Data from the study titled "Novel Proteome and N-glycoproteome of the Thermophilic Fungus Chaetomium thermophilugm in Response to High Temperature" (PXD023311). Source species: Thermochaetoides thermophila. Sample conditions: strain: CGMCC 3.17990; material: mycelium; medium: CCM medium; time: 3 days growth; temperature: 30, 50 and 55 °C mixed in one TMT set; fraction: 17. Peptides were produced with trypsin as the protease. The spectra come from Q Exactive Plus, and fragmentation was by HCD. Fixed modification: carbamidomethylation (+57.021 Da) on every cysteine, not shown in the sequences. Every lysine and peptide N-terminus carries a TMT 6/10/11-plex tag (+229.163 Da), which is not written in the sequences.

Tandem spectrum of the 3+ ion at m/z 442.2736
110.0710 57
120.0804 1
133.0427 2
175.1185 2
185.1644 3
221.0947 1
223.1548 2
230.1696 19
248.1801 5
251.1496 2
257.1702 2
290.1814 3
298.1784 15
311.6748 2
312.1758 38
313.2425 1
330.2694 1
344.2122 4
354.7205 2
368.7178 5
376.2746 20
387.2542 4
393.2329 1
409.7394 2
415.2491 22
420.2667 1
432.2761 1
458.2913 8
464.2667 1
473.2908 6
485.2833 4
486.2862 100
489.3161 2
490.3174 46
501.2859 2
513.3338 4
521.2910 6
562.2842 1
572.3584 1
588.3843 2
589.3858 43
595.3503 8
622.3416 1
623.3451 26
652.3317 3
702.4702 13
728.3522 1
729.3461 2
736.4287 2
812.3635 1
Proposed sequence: NAAHLVNK (confidence 0.99)
Elemental formula: C53[13C]8H103N15[15N]2O15
Precursor error: -2.9 ppm
Cleavages seen: 7 of 7
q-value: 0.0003
Protein match: Alanine--tRNA ligase (ALA1, G0SF58)
Fragment annotation: {"110.0710": "imm H", "223.1548": "int HL-CO", "230.1696": "cleaved tag", "251.1496": "int HL", "312.1758": "b4²⁺", "344.2122": "b1", "368.7178": "b5²⁺", "376.2746": "y1", "387.2542": "a2", "409.7394": "b6-NH3²⁺", "415.2491": "b2", "420.2667": "y5²⁺", "458.2913": "a3", "473.2908": "y2-NH3", "486.2862": "b3", "490.3174": "y2", "572.3584": "y3-NH3", "589.3858": "y3", "595.3503": "a4", "623.3451": "b4", "702.4702": "y4", "736.4287": "b5"}